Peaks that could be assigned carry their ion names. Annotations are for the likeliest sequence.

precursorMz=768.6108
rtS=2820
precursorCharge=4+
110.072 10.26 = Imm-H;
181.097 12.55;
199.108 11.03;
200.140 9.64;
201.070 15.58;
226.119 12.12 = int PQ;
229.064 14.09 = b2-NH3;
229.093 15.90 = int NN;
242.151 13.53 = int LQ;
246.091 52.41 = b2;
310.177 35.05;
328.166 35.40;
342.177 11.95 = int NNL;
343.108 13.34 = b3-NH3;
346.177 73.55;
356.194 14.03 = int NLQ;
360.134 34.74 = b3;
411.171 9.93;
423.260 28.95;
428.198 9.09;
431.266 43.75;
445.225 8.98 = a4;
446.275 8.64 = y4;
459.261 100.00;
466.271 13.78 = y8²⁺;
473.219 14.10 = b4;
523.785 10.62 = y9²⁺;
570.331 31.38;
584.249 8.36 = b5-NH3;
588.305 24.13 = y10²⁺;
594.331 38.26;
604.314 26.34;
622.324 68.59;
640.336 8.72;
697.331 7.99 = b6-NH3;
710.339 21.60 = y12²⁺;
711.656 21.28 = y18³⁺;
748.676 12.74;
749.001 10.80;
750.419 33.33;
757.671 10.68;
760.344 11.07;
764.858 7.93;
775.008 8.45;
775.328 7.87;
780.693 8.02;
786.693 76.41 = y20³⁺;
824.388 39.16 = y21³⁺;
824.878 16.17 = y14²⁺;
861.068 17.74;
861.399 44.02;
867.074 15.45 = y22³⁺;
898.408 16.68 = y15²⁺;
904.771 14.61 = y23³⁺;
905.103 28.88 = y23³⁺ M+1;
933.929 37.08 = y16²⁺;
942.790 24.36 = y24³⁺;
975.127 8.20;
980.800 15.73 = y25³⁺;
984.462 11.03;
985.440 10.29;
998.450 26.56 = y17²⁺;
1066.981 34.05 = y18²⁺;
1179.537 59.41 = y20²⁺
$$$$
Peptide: MNNLQLPQHEAFNDEDEDRLSEISAR [0.99]
Modified residues: none | Matched intensity: 49% | Bond coverage: 16 of 25 | From protein: Nuclear protein MDM1 (MDM1, Q8TC05) | Organism: Homo sapiens | Measured neutral mass: 3070.414 Da | Stretches of unproven order: P7-Q8, N13-D14, E15-D16, R19-E22, I23-R26

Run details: Origin (species): Homo sapiens. Digestion protease: trypsin. Peptide fragmentation: HCD.